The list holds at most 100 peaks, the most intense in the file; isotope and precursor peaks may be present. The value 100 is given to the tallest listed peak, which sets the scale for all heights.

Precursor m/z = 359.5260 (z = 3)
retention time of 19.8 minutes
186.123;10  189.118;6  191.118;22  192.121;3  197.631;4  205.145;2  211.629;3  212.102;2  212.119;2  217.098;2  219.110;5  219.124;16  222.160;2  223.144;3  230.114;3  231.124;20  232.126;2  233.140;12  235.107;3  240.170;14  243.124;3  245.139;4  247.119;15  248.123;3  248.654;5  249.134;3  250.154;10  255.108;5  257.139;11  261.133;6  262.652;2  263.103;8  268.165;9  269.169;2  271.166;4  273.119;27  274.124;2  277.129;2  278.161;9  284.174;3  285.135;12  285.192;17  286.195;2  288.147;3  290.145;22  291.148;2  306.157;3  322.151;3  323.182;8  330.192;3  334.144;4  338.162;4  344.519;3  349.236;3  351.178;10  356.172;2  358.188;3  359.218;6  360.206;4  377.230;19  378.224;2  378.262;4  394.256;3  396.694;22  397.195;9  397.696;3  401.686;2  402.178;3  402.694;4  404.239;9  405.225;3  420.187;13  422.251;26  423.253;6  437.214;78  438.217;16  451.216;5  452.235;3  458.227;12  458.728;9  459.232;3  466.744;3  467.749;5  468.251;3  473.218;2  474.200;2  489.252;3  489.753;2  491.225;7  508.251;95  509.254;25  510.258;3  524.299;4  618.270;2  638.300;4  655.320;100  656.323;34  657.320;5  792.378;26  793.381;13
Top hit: VK(cam)HFAFDR
Chance of being right: 0.50
Competing matches: (cam)-VKHFAFDR (confidence 0.35)
Protein match: Inactive rhomboid protein 2 (RHBDF2, Q6PJF5)
Taxon: Homo sapiens
Precursor neutral mass: 1075.556 Da
Identified fragments (first sequence):
ion	m/z
b3++	211.629
y3++	219.110
internal FD-CO	235.107
internal HF-CO	257.139
internal FD	263.103
b2-NH3+	268.165
b2-NH3+ iso1	269.169
y2-NH3+	273.119
y2-NH3+ iso1	274.124
internal HF	285.135
b2+	285.192
b2+ iso1	286.195
y2+	290.145
y2+ iso1	291.148
internal K(cam)H	323.182
internal HFA	356.172
a3+	394.256
y6++	396.694
y6++ iso1	397.195
y6++ iso2	397.696
b3-H2O+	404.239
b3-NH3+	405.225
y3-NH3+	420.187
b3+	422.251
b3+ iso1	423.253
y3+	437.214
y3+ iso1	438.217
y7++	489.252
y7++ iso1	489.753
y4-NH3+	491.225
y4+	508.251
y4+ iso1	509.254
y4+ iso2	510.258
y5+	655.320
y5+ iso1	656.323
y5+ iso2	657.320
y6+	792.378
y6+ iso1	793.381

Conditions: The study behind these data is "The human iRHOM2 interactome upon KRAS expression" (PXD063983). The sample is from Homo sapiens. Experimental condition: material: cells (anti-HA immunoprecipitate); genotype: HA-iRhom2 wild type; treatment: GFP control; medium: DMEM high glucose with 10% FBS; extract: anti-HA pull-down, on-bead tryptic digest. Digestion: trypsin. The spectra come from Q Exactive, and fragmentation was by HCD.